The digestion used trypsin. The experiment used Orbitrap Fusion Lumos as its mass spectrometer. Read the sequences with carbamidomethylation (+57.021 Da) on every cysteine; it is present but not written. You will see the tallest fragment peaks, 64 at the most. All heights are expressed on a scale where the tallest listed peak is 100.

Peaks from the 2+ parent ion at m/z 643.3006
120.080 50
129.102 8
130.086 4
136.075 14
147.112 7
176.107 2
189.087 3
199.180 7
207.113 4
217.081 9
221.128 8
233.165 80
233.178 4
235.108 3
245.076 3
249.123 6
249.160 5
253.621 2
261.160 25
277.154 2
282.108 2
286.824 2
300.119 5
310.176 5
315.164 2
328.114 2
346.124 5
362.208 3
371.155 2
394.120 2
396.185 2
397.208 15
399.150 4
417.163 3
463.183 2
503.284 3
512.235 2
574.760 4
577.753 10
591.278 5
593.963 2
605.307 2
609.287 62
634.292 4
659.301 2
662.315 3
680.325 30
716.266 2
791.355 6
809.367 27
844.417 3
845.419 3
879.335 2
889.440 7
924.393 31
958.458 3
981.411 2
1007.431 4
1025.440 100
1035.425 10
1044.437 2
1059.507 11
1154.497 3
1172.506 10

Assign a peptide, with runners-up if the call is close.
LFTDEAPDSYK
How sure: confident

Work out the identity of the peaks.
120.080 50 F immonium
129.102 8 y1-H2O
130.086 4 y1-NH3
136.075 14 Y immonium
147.112 7 y1
176.107 2 none
189.087 3 int. TD-CO
199.180 7 none
207.113 4 none
217.081 9 int. TD
221.128 8 int. FT-CO
233.165 80 a2
233.178 4 none
235.108 3 none
245.076 3 int. DE
249.123 6 int. FT
249.160 5 none
253.621 2 none
261.160 25 b2
277.154 2 none
282.108 2 int. PDS-H2O
286.824 2 none
300.119 5 int. PDS
310.176 5 y2
315.164 2 none
328.114 2 int. TDE-H2O
346.124 5 int. TDE
362.208 3 b3
371.155 2 int. APDS
394.120 2 none
396.185 2 y7-H2O++
397.208 15 y3
399.150 4 none
417.163 3 int. TDEA
463.183 2 int. PDSY
503.284 3 none
512.235 2 y4
574.760 4 none
577.753 10 y10-H2O++
591.278 5 y5-H2O
593.963 2 none
605.307 2 none
609.287 62 y5
634.292 4 prec-H2O++
659.301 2 b6-H2O
662.315 3 y6-H2O
680.325 30 y6
716.266 2 none
791.355 6 y7-H2O
809.367 27 y7
844.417 3 none
845.419 3 none
879.335 2 none
889.440 7 none
924.393 31 y8
958.458 3 none
981.411 2 none
1007.431 4 y9-H2O
1025.440 100 y9
1035.425 10 none
1044.437 2 none
1059.507 11 none
1154.497 3 y10-H2O
1172.506 10 y10

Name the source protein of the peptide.
Glutamine--tRNA ligase (Fjoh_1012, A5FL79), residues 480 to 490.

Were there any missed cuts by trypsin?
There are none.

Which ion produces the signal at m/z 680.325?
The ion y6 gives the peak at m/z 680.325; it corresponds to the last 6 residues (APDSYK), charge 1+.

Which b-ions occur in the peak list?
b2 and b3.